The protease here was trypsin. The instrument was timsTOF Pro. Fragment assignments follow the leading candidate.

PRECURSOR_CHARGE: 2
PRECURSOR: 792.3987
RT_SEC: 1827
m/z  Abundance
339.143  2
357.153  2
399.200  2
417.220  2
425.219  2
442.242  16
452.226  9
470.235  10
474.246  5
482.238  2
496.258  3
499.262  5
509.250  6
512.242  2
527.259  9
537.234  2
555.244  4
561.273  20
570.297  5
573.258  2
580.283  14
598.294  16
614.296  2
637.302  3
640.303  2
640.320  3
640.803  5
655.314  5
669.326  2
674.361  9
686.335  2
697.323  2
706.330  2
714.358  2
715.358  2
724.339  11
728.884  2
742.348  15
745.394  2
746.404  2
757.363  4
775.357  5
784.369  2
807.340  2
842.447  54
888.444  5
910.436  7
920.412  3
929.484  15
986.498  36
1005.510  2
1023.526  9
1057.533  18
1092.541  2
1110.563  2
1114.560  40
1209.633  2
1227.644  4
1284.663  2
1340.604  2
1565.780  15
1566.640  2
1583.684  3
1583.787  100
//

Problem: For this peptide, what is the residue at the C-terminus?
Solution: It is arginine (R).

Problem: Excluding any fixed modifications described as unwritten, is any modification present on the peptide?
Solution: None to report.

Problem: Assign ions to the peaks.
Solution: 417.220 is y4+, 474.246 is y5+, 561.273 is y6+, 674.361 is y7+, 745.394 is y8+, 842.447 is y9+, 929.484 is y10+, 986.498 is y11+, 1057.533 is y12+, 1114.560 is y13+, 1227.644 is y14+, 1284.663 is y15+, 357.153 is b6+, 470.235 is b7+, 527.259 is b8+, 598.294 is b9+, 655.314 is b10+, 742.348 is b11+, 910.436 is b13+, 1023.526 is b14+, 1110.563 is b15+, 1209.633 is y14-H2O+, 339.143 is b6-H2O+, 452.226 is b7-H2O+, 509.250 is b8-H2O+, 580.283 is b9-H2O+, 637.302 is b10-H2O+, 724.339 is b11-H2O+, 1005.510 is b14-H2O+, 1092.541 is b15-H2O+, 442.242 is a7+, 499.262 is a8+, 570.297 is a9+, 714.358 is a11+, 1583.787 is parent+

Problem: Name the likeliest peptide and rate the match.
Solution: AGGGGGLGAGSPALSGGQGR
Match probability: 99%